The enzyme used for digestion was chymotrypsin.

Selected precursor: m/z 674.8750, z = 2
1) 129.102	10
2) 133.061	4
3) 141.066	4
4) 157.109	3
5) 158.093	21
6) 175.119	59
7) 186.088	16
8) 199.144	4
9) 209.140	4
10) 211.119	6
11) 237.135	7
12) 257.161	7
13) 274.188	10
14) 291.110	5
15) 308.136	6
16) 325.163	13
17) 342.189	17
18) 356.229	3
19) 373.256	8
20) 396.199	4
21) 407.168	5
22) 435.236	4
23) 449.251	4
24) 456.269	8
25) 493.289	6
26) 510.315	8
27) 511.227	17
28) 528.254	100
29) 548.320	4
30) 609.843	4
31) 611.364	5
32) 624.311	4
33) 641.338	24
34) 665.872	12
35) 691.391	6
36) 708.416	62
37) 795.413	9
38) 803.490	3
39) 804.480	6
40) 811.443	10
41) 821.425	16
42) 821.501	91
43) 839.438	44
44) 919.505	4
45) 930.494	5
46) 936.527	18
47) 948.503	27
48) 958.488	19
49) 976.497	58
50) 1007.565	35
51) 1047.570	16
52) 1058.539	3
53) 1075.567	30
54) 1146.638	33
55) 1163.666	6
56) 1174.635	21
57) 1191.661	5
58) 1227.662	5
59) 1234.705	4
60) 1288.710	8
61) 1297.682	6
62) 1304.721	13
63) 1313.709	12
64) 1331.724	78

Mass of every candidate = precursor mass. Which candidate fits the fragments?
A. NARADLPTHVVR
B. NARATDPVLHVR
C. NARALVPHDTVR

A - NARADLPTHVVR.

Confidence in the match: 0.99
Matched peaks: {"y1-H2O": 157.109, "a2": 158.093, "y1": 175.119, "b2": 186.088, "internal-VV": 199.144, "internal-HV-CO": 209.140, "internal-HV": 237.135, "y2-NH3": 257.161, "y2": 274.188, "b3-NH3": 325.163, "b3": 342.189, "y3-NH3": 356.229, "y3": 373.256, "b4-NH3": 396.199, "internal-PTHV": 435.236, "internal-LPTH": 449.251, "y4-NH3": 493.289, "y4": 510.315, "b5-NH3": 511.227, "b5": 528.254, "y5": 611.364, "b6-NH3": 624.311, "b6": 641.338, "parent-H2O++": 665.872, "y6-NH3": 691.391, "y6": 708.416, "y7-H2O": 803.490, "y7-NH3": 804.480, "a8": 811.443, "b8-H2O": 821.425, "y7": 821.501, "b8": 839.438, "y8-NH3": 919.505, "y8": 936.527, "a9": 948.503, "b9-H2O": 958.488, "b9": 976.497, "y9": 1007.565, "a10": 1047.570, "b10-NH3": 1058.539, "b10": 1075.567, "y10-NH3": 1146.638, "y10": 1163.666, "b11": 1174.635, "y11": 1234.705}